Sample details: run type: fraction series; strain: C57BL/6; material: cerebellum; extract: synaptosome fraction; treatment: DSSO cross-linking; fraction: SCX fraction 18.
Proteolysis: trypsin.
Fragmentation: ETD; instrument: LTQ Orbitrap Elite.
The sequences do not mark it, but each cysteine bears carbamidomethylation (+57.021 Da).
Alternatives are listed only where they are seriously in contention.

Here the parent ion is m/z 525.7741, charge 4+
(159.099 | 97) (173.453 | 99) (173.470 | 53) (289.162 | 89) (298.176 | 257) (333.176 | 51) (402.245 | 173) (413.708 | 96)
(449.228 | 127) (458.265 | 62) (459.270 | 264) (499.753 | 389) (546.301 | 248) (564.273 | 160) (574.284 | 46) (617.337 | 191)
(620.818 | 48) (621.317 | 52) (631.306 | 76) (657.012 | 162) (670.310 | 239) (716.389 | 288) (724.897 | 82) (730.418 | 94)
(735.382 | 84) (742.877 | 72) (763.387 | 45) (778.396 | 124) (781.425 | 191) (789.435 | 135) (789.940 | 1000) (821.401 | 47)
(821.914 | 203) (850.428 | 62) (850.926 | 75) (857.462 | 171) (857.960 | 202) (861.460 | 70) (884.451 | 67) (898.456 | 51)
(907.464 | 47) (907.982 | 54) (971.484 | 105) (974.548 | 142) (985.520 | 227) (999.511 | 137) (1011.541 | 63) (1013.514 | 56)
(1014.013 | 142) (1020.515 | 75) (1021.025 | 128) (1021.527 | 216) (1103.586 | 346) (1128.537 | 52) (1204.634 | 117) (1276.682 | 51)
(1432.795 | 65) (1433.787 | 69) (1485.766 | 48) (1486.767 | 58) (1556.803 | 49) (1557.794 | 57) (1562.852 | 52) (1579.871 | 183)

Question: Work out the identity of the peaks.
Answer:
289.16 c2
402.25 c3
413.71 z7²⁺
449.23 z8²⁺
459.27 c4
499.75 z9²⁺
546.30 c5
564.27 z10²⁺
617.34 c6
620.82 z11²⁺
621.32 z11²⁺ 13C
657.01 z18³⁺
670.31 z6
716.39 c13²⁺
730.42 c7
742.88 z13²⁺
778.40 z14²⁺
821.91 z15²⁺
850.43 z16²⁺
850.93 z16²⁺ 13C
857.46 c16²⁺
857.96 c16²⁺ 13C
861.46 c8
898.46 z8+H
974.55 c9
999.51 z9+H
1103.59 c10
1204.63 c11

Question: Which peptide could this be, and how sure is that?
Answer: DRIGSALMIETARNPACPK (confidence 0.99)

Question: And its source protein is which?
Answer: Calcium-independent phospholipase A2-gamma (Pnpla8, Q8K1N1), residues 537 to 555.

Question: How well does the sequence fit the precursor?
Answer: Computed m/z 525.7727, giving +2.7 ppm error.

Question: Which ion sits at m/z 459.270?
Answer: The m/z 459.270 peak is c4, meaning the first 4 residues (DRIG), charge 1+.